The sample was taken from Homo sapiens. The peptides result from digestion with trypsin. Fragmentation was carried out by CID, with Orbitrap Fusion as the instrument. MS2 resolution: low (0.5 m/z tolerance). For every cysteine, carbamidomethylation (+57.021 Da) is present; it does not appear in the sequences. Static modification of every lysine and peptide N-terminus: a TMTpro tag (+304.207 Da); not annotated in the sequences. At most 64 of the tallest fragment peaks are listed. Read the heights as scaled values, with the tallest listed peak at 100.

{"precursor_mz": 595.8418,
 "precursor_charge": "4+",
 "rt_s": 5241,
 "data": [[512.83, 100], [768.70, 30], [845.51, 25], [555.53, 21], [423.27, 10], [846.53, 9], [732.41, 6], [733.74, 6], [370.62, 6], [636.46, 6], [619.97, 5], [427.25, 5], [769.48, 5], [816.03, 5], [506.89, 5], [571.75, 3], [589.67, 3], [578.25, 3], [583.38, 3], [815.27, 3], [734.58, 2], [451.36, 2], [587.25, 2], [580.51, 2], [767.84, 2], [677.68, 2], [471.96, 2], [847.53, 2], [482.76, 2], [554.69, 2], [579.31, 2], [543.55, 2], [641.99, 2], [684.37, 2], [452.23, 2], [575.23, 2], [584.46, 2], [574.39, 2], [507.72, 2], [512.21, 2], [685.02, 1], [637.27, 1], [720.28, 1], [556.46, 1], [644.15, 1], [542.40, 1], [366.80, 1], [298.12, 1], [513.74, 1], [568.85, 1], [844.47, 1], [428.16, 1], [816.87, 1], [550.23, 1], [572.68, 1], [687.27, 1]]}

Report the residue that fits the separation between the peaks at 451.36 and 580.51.
The step is 129.15; glutamate (E) has residue mass 129.04 and matches it.

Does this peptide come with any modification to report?
No, none.

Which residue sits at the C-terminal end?
K, that is, lysine.

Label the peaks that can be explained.
451.36 is y1 +K | 580.51 is y2 +E | 555.53 is y4 2+ +PK | 619.97 is y5 2+ +E | 768.70 is y8 2+ +PAE | 512.83 is y8 3+ | 578.25 is b3 +ASD | 732.41 is b5 +PG | 845.51 is b6 +L | 423.27 is b6 2+ | 471.96 is b7 2+ +P | 571.75 is b9 2+ +AE | 636.46 is b10 2+ +E | 816.03 is y9-H2O 2+ | 846.53 is b6 13C

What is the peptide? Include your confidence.
ASDPGLPAEEPKEK (99%)

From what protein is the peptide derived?
Multifunctional protein CAD (CAD, P27708), residues 1858 to 1871.

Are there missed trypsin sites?
The enzyme failed to cut after K12, giving a count of 1.

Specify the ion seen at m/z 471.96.
Ion b7 2+ is the peak at m/z 471.96: the first 7 residues (ASDPGLP), charge 2+.